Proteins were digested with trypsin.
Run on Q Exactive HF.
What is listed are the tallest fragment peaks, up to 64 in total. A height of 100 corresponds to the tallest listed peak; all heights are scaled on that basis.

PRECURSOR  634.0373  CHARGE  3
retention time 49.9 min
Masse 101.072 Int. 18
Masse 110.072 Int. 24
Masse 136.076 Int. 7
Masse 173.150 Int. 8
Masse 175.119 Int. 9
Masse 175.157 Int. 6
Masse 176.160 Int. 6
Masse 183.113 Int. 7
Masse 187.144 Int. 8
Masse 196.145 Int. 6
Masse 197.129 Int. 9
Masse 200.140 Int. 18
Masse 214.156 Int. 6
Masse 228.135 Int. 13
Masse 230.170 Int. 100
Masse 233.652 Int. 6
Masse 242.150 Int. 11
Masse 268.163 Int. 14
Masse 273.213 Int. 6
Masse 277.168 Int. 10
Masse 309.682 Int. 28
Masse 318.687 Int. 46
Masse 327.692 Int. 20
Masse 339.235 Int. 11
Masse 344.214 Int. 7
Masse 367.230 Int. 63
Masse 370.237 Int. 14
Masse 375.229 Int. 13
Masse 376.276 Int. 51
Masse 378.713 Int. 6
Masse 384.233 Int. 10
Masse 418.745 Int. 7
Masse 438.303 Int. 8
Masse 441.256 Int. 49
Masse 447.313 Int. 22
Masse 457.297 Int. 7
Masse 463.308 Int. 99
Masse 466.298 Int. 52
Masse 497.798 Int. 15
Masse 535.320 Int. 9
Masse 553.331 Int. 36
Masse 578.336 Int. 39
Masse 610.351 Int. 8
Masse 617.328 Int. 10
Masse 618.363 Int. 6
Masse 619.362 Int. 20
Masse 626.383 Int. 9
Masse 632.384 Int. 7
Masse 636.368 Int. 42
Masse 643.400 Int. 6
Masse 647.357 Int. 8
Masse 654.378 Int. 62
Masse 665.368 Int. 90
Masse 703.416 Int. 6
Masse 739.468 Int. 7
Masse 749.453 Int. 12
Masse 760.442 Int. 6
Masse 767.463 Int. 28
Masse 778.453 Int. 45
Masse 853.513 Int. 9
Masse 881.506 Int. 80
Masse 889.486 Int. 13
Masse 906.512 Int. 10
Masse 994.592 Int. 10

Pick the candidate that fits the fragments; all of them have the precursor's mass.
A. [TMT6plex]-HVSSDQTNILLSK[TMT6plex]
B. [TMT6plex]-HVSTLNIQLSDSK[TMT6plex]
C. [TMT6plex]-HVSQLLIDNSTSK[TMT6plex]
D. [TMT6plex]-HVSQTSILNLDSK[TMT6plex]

B = [TMT6plex]-HVSTLNIQLSDSK[TMT6plex]. Matched fragment ions of the b and y series: 7 for A, 19 for B, 8 for C and 9 for D.

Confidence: 99%
Peak assignments:
101.072 immonium Q
110.072 immonium H
200.140 int LN-28
214.156 int IQ-28
228.135 int LN
230.170 cleaved tag
233.652 b2^2
242.150 int IQ
268.163 b3-18^2
277.168 b3^2
318.687 b4-18^2
327.692 b4^2
339.235 a1
367.230 b1
375.229 b5-18^2
376.276 y1
384.233 b5^2
438.303 a2
441.256 b6^2
463.308 y2
466.298 b2
497.798 b7^2
535.320 b3-18
553.331 b3
578.336 y3
626.383 a4
636.368 b4-18
647.357 y4-18
654.378 b4
665.368 y4
739.468 a5
749.453 b5-18
760.442 y5-18
767.463 b5
778.453 y5
853.513 a6
881.506 b6
889.486 y6-17
906.512 y6
994.592 b7